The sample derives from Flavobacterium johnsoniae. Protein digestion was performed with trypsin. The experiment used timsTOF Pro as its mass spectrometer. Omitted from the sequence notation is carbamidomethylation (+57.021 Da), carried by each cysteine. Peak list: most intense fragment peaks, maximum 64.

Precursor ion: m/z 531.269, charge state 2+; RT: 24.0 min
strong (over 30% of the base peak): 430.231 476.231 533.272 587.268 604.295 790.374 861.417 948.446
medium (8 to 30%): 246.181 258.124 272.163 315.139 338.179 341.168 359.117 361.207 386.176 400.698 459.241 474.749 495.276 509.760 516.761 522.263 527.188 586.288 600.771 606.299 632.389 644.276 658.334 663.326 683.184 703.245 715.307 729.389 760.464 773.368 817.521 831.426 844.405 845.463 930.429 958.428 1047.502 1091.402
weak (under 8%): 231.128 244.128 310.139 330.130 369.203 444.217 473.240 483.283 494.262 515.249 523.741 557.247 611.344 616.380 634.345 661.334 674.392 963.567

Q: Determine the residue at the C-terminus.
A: It is lysine (K).

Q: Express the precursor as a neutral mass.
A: Computed: 1060.523 Da. Method: (m/z − 1.00728) × 2.

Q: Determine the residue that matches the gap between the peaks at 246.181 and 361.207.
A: The spacing comes out at 115.026. That corresponds to aspartate (D), residue mass 115.027.

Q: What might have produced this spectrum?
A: {"LSAWQN(deam)DVK": "probable"}

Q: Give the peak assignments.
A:
246.181 → y2 +VK
361.207 → y3 +D
476.231 → y4 +N(deam)
604.295 → y5 +Q
790.374 → y6 +W
861.417 → y7 +A
948.446 → y8 +S
272.163 → b3 +LSA
586.288 → b5 +WQ
587.268 → y5-NH3
930.429 → y8-H2O
522.263 → p-H2O++
258.124 → int. AW
330.130 → int. N(deam)DV

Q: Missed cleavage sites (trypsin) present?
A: Missed sites: 0.